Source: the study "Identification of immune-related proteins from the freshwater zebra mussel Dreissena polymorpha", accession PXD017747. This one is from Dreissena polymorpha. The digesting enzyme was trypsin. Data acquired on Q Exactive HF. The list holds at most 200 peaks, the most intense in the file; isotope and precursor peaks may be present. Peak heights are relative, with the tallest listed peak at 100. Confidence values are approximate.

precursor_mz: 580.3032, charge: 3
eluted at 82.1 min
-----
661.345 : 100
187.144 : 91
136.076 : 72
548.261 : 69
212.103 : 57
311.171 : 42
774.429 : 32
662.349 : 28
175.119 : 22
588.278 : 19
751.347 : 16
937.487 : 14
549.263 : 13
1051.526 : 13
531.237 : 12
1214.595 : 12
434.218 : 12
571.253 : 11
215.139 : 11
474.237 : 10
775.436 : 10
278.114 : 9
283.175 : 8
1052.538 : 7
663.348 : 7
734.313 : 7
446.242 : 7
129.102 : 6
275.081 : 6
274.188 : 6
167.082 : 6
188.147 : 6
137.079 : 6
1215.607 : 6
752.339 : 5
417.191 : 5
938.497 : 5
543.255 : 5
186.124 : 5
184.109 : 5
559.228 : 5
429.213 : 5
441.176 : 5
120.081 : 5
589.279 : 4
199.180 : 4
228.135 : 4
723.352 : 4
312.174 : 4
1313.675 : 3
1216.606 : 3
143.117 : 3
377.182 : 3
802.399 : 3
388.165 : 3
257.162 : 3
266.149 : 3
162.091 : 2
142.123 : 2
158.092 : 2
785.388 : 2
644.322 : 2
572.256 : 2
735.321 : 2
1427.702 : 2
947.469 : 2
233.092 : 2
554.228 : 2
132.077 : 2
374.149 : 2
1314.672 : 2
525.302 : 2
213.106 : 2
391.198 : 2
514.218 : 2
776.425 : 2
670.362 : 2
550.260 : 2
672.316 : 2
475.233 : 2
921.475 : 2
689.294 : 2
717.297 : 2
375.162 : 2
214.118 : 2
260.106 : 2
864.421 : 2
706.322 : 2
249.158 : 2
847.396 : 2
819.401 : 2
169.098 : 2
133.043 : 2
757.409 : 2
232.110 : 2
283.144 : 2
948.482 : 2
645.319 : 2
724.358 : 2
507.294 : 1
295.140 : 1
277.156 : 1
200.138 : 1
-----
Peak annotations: 175.119 y1+ +R | 274.188 y2+ +V | 434.218 y3+ +C[Carbamidomethyl] | 548.261 y4+ +N | 661.345 y5+ +I | 774.429 y6+ +L | 937.487 y7+ +Y | 1051.526 y8+ +N | 1214.595 y9+ +Y | 1313.675 y10+ +V | 1427.702 y11+ +N | 215.139 b2+ +TL | 525.302 b5+ +PNV | 158.092 y1-NH3+ | 257.162 y2-NH3+ | 417.191 y3-NH3+ | 531.237 y4-NH3+ | 644.322 y5-NH3+ | 757.409 y6-NH3+ | 507.294 b5-H2O+ | 670.362 b6-H2O+ | 785.388 b7-NH3+ | 947.469 b8-H2O+ | 187.144 a2+ | 184.109 internal-PN-CO | 186.124 internal-NV-CO | 200.138 internal-IN-CO | 212.103 internal-PN | 214.118 internal-NV | 228.135 internal-IN | 232.110 internal-C[Carbamidomethyl]V-CO | 249.158 internal-YL-CO | 260.106 internal-C[Carbamidomethyl]V | 275.081 internal-NC[Carbamidomethyl] | 277.156 internal-YL | 278.114 internal-YN | 311.171 internal-PNV | 374.149 internal-NC[Carbamidomethyl]V | 377.182 internal-NVY | 388.165 internal-INC[Carbamidomethyl] | 391.198 internal-NYL | 441.176 internal-YNY | 474.237 internal-PNVY | 588.278 internal-PNVYN | 133.043 imm. C(cam) | 136.076 imm. Y | 137.079 imm. Y M+1 | 188.147 a2+ M+1 | 213.106 internal-PN M+1 | 312.174 internal-PNV M+1 | 549.263 y4+ M+1 | 589.279 internal-PNVYN M+1 | 662.349 y5+ M+1 | 663.348 y5+ M+2 | 775.436 y6+ M+1 | 938.497 y7+ M+1 | 1052.538 y8+ M+1 | 1215.607 y9+ M+1 | 1216.606 y9+ M+2 | 1314.672 y10+ M+1
First choice: TLPNVYNYLINC[Carbamidomethyl]VR 99%
Modified residues: carbamidomethylation on C12; Molecular formula: C78H123N21O22S; Explained intensity: 84%; Backbone bonds with an ion: 12 of 13; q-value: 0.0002; Protein match: KY-like immunoglobulin-like domain-containing protein (DPMN_098605, A0A9D4LCH7); Organism: Dreissena polymorpha; Stretches of unproven order: T1-L2